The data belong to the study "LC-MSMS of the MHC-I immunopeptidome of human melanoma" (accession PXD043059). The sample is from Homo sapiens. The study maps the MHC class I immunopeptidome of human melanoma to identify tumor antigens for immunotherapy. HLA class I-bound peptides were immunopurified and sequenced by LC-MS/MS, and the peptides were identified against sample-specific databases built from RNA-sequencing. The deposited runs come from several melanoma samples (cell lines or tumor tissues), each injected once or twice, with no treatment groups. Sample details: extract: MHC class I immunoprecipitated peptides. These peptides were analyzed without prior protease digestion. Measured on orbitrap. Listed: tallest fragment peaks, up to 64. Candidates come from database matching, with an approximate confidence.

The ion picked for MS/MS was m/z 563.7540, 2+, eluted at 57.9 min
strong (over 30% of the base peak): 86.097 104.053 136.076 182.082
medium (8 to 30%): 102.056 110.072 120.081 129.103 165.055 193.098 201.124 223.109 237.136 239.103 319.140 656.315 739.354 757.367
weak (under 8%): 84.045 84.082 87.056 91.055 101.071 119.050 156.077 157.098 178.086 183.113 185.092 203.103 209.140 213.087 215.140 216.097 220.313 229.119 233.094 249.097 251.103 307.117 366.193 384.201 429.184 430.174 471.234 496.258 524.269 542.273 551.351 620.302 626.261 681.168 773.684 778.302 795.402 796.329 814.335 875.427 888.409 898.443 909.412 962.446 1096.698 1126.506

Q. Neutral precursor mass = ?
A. Computed: 1125.493 Da. Method: (m/z − 1.00728) × 2.

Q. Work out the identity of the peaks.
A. 182.082 y1; 239.103 y2; 237.136 b2; 384.201 b3; 471.234 b4; 542.273 b5; 656.315 b6; 757.367 b7; 888.409 b8; 366.193 b3-H2O; 524.269 b5-H2O; 739.354 b7-H2O; 209.140 a2; 1126.506 precursor; 216.097 internal NT; 233.094 internal TM; 87.056 N immonium; 104.053 M immonium; 110.072 H immonium; 120.081 F immonium; 136.076 Y immonium

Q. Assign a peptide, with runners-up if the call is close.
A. HVFSANTMGY (confident)